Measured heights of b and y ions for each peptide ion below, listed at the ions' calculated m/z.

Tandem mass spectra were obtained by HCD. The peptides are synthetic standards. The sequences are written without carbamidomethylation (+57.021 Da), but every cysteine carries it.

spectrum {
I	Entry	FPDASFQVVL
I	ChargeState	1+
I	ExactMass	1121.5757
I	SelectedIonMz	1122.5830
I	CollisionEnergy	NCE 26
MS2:
(360.1554,60)(b3) (431.1925,80)(b4) (518.2245,200)(b5) (665.2930,230)(b6)
(793.3515,559)(b7) (892.4199,999)(b8) (991.4883,939)(b9)
}

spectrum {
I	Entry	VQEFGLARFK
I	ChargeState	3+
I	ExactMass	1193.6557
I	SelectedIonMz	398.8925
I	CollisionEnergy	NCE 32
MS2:
(147.1128,350)(y1) (228.1343,170)(b2) (261.1634,20)(y4 2+) (294.1812,90)(y2)
(317.7054,50)(y5 2+) (346.2161,180)(y6 2+) (357.1768,20)(b3) (419.7503,210)(y7 2+)
(450.2823,150)(y3) (484.2716,20)(y8 2+) (521.3195,749)(y4) (634.4035,230)(y5)
(691.4250,999)(y6) (838.4934,460)(y7) (967.5359,50)(y8)
}

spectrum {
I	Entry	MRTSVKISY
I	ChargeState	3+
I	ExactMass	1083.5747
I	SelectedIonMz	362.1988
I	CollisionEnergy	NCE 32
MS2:
(182.0812,999)(y1) (269.1132,350)(y2) (288.1489,370)(b2) (389.1966,130)(b3)
(408.7416,140)(b7 2+) (452.2577,150)(b8 2+) (476.2286,719)(b4) (510.2922,480)(y4)
(575.2970,649)(b5) (703.3920,539)(b6)
}

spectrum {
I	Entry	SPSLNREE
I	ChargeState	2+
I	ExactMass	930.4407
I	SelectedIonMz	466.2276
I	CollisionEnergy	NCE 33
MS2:
(148.0604,20)(y1) (185.0921,230)(b2) (272.1241,40)(b3) (422.7116,330)(y7 2+)
(433.2041,30)(y3) (547.2471,290)(y4) (660.3311,290)(y5) (747.3632,999)(y6)
(844.4159,80)(y7)
}

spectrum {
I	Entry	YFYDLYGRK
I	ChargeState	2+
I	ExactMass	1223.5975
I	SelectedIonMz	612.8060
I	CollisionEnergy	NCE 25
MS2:
(147.1128,40)(y1) (303.2139,20)(y2) (311.1390,579)(b2) (318.6950,10)(y5 2+)
(360.2354,130)(y3) (457.7402,450)(y7 2+) (474.2024,60)(b3) (523.2987,270)(y4)
(531.2744,350)(y8 2+) (539.7533,10)(b8 2+) (589.2293,140)(b4) (636.3828,280)(y5)
(702.3134,40)(b5) (751.4097,380)(y6) (865.3767,10)(b6) (914.4730,999)(y7)
(1061.5415,100)(y8) (1078.4993,40)(b8)
}